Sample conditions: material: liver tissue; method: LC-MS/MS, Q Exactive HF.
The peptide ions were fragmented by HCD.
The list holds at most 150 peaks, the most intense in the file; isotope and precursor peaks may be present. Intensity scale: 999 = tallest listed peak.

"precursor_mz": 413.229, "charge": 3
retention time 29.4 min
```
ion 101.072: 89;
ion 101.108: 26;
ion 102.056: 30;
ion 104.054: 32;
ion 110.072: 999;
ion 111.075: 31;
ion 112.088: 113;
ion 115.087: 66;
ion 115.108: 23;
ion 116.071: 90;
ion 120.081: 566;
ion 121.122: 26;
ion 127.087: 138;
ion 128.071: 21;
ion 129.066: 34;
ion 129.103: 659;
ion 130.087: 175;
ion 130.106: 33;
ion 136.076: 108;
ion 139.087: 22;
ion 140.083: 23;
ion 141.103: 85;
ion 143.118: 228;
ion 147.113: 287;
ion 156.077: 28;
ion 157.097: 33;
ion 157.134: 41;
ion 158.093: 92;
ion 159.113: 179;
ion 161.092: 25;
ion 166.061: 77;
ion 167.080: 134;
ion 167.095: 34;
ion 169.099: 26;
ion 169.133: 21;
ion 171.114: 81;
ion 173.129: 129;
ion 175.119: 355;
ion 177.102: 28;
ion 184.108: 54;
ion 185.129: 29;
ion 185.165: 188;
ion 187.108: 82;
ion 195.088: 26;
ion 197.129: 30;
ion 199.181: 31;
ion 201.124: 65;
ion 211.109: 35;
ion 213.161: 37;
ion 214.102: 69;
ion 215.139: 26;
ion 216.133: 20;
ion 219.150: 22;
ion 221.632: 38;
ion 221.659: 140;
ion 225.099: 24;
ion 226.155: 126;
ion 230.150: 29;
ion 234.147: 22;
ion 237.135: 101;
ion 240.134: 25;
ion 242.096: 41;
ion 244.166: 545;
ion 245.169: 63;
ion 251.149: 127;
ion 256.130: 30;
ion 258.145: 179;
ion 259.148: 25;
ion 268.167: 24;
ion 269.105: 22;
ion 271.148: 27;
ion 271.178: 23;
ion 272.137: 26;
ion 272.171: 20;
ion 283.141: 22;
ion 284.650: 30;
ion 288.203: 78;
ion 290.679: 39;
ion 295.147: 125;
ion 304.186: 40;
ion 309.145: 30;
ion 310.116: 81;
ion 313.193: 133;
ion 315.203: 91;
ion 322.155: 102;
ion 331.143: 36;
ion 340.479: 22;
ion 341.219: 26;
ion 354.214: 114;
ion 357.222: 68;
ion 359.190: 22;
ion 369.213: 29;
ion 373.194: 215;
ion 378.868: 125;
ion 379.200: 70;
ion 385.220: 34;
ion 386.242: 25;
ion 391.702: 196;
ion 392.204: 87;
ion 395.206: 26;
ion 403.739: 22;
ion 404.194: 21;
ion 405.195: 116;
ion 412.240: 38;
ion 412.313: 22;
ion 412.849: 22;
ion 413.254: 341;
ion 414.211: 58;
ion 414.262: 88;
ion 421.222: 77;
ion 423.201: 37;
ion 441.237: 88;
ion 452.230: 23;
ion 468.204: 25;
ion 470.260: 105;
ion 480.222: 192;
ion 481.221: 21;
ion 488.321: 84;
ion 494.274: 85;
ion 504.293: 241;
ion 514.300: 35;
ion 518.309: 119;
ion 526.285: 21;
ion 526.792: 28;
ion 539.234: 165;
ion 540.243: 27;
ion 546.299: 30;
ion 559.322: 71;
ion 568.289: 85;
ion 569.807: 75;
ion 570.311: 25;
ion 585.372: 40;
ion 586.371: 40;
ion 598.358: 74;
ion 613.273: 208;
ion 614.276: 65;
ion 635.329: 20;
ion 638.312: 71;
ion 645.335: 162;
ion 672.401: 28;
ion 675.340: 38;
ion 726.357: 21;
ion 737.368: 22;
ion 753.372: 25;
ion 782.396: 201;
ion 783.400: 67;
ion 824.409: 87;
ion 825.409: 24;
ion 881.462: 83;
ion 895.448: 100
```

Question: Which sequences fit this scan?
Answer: VSGIVHMQAAPK - firm

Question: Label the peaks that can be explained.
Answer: 101.072: Q immonium; 101.108: K immonium; 104.054: M immonium; 110.072: H immonium; 111.075: H immonium isotope; 129.103: y1-H2O; 130.087: y1-NH3; 130.106: y1-H2O isotope; 147.113: y1; 159.113: a2; 169.099: b2-H2O; 187.108: b2; 216.133: a3; 226.155: y2-H2O; 240.134: internal-AAP; 244.166: y2; 245.169: y2 isotope; 258.145: internal-SGI; 259.148: internal-SGI isotope; 315.203: y3; 331.143: internal-MQA; 369.213: y4-NH3; 386.242: y4; 391.702: y7^2; 392.204: y7^2 isotope; 441.237: y8^2; 468.204: internal-HMQA; 514.300: y5; 526.285: y10^2; 569.807: y11^2; 570.311: y11^2 isotope; 645.335: y6; 782.396: y7; 783.400: y7 isotope; 881.462: y8

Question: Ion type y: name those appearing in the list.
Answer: y1, y2, y3, y4, y5, y6, y7, y8, y10 and y11.

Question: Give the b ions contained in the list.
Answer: b2.

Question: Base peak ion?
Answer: It is H immonium at m/z 110.072: the immonium ion of histidine.